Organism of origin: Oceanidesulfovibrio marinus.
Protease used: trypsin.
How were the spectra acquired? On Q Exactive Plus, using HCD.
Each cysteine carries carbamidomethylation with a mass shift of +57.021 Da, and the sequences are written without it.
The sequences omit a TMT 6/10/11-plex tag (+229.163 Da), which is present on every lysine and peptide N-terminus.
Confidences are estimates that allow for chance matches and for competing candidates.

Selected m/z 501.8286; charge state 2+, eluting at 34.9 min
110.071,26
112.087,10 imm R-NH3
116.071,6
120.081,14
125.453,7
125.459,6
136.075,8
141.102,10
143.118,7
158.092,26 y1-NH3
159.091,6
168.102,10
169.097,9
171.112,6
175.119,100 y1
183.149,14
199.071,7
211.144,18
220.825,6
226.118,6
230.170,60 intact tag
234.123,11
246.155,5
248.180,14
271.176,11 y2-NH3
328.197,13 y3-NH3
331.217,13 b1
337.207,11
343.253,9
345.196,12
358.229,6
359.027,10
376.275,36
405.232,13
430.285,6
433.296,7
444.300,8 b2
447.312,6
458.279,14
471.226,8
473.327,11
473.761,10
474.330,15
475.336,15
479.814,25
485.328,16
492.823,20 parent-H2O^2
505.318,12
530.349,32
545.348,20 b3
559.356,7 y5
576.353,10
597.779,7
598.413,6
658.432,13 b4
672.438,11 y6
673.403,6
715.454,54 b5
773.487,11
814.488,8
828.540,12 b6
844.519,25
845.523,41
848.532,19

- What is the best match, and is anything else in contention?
  TLTLGIR 0.99

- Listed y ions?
  y1, y5 and y6.

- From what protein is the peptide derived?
  LarC family nickel insertion protein (E8L03_17245, A0ABX6NMP7), residues 312 to 318; it is shared, with other genes numbering 1.

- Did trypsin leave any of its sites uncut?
  No missed cleavages.

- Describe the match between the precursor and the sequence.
  Referenced to the computed m/z of 501.8291, the error is -1.0 ppm.